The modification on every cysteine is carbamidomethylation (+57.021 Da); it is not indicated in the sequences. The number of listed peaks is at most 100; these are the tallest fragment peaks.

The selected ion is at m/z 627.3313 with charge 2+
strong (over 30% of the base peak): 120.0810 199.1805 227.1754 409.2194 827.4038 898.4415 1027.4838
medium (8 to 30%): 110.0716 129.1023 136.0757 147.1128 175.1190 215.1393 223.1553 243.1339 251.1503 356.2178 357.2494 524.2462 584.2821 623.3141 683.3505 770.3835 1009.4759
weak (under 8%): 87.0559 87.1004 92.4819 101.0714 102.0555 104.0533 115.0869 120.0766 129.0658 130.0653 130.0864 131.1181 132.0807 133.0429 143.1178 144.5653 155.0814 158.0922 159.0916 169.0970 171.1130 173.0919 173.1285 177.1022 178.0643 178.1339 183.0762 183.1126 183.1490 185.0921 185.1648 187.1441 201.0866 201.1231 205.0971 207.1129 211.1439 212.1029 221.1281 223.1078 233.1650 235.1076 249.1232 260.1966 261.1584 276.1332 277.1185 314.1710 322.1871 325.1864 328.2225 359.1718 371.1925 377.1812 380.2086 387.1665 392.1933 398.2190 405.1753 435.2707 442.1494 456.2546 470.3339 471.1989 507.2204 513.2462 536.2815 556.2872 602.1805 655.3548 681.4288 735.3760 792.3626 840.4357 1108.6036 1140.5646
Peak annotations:
101.07	AG-28 internal
102.06	immonium E
120.08	immonium F
129.07	AG internal
158.09	y1-17
173.09	EA-28 internal
175.12	y1
177.10	GF-28 internal
183.08	EA-18 internal
199.18	a2
201.09	EA internal
205.10	GF internal
207.11	SF-28 internal
215.14	LE-28 internal
227.18	b2
235.11	SF internal
243.13	LE internal
276.13	AGF internal
314.17	LEA internal
322.19	y2
328.22	a3
356.22	b3
371.19	LEAG internal
377.18	y6-17(2+)
392.19	y3-17
405.18	EAGF internal
409.22	y3
507.22	y4-17
524.25	y4
623.31	y5
770.38	y6
827.40	y7
898.44	y8
1009.48	y9-18
1027.48	y9
1140.56	y10
Proposed peptides:
1. LLEAGFVDSFR, almost certain
PTMs: none
Precursor mass error: +2.3 ppm
Share of listed intensity explained: 66%
Backbone bonds with an ion: 10 of 10
Protein's organism: Dicentrarchus labrax

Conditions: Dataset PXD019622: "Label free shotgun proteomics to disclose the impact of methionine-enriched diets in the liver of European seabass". Sample origin: Dicentrarchus labrax. Experimental condition: material: liver; time: 85 days of feeding. The enzyme used for digestion was trypsin. Instrument of acquisition: Q Exactive.